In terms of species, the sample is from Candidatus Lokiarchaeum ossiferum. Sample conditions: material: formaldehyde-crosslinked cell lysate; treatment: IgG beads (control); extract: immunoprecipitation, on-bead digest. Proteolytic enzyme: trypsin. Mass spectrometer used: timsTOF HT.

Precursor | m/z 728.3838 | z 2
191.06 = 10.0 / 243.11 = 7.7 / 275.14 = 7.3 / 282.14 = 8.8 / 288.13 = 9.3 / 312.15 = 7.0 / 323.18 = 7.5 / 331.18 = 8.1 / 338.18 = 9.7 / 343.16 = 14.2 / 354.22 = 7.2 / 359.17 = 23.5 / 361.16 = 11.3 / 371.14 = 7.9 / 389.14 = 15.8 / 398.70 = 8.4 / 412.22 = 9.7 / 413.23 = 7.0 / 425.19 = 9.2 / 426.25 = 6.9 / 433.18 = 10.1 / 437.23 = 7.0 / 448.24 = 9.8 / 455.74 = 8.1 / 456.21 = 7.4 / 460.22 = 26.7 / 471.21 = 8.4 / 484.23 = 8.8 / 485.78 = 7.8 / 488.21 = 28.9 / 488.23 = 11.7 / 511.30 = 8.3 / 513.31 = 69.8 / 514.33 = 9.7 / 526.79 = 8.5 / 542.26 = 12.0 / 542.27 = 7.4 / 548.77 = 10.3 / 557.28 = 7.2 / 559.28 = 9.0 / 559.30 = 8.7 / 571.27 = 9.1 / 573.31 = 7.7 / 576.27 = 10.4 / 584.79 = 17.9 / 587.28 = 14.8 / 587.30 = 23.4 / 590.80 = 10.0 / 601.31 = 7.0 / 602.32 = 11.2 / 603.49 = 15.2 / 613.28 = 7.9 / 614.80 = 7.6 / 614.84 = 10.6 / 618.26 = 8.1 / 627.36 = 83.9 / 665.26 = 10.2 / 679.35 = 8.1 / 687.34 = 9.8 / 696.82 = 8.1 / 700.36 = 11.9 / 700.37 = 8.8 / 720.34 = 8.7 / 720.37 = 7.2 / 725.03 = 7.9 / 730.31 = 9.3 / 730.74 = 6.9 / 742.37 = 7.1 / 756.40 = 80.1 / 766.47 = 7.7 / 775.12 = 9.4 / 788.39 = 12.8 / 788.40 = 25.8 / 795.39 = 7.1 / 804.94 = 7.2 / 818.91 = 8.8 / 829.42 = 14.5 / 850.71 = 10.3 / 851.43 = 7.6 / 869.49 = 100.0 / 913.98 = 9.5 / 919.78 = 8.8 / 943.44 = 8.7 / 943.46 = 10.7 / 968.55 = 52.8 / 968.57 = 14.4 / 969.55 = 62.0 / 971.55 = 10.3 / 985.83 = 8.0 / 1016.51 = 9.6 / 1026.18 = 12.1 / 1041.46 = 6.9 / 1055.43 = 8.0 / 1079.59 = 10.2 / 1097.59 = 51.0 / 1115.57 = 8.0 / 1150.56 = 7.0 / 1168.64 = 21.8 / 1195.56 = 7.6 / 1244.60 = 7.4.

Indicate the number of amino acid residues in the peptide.
A total of 13 residues.

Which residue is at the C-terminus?
Arginine, R.

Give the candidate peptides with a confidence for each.
VGMAEVLENPQIR
Reliability: 99%

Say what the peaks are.
y4 513.31; y5 627.36; y6 756.40; y7 869.49; y8 968.55; y9 1097.59; y10 1168.64; b3 288.13; b4 359.17; b5 488.21; b6 587.28; b7 700.37; b8 829.42; b9 943.46; y7-H2O 2+ 426.25; y9-H2O 1079.59; b11-H2O 1150.56; a4 331.18; a5 460.22; y8 M+1 969.55

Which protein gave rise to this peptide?
Response regulatory domain-containing protein (NEF87_001355, A0ABY6HNI9), residues 76 to 88.

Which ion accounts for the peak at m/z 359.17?
The identity of the m/z 359.17 peak is b4: the first 4 residues (VGMA), charge 1+.

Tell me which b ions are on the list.
b3, b4, b5, b6, b7, b8 and b9.

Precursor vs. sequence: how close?
Compared with the calculated m/z (728.3849), the error amounts to -1.4 ppm.